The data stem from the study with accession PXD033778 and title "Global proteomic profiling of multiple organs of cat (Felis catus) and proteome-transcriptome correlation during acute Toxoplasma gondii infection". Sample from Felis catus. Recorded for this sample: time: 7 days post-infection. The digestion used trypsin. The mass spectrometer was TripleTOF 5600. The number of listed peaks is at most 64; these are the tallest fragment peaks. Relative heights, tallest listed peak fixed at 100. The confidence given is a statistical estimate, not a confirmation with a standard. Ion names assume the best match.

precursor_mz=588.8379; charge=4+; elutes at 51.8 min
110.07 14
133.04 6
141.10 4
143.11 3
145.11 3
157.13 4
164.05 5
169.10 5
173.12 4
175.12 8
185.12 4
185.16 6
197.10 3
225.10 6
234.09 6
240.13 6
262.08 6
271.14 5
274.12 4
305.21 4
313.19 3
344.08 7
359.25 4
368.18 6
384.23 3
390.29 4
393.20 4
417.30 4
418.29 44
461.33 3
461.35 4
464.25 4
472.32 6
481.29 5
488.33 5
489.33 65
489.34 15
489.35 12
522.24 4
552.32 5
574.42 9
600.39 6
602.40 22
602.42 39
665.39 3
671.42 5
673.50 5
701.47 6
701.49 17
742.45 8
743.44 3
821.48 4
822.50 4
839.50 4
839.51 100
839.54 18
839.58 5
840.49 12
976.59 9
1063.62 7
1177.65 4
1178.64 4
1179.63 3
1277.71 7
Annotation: [(110.07, "imm H"), (133.04, "imm C(cam)"), (169.10, "int PA"), (175.12, "y1+"), (197.10, "int SH-CO"), (225.10, "int SH"), (240.13, "int PAA"), (271.14, "int AAQ"), (274.12, "int LC(cam)"), (305.21, "tag ion"), (313.19, "int AQL"), (359.25, "y3+"), (418.29, "b1+"), (461.33, "a2+"), (472.32, "y4+"), (489.33, "b2+"), (552.32, "int PAAQLA"), (574.42, "a3+"), (600.39, "y5+"), (602.42, "b3+"), (671.42, "y6+"), (673.50, "a4+"), (701.49, "b4+"), (742.45, "y7+"), (839.51, "y8+"), (1063.62, "y10+"), (1178.64, "y11+"), (1277.71, "y12+")]
Best candidate: (itraq8)-LALVLC(cam)TVDSHPAAQLALR 0.99
Modifications: an iTRAQ 8-plex tag on the N-terminus and carbamidomethylation on C6
Monoisotopic mass: 2351.3302 Da
Cleavages seen: 14 of 18
From protein: Sialic acid binding Ig like lectin 1 (SIGLEC1, A0ABI7YHE5)
Observed mass: 2351.322 Da
Residues the ladder does not order: L5-T7, S10-H11, A17-L18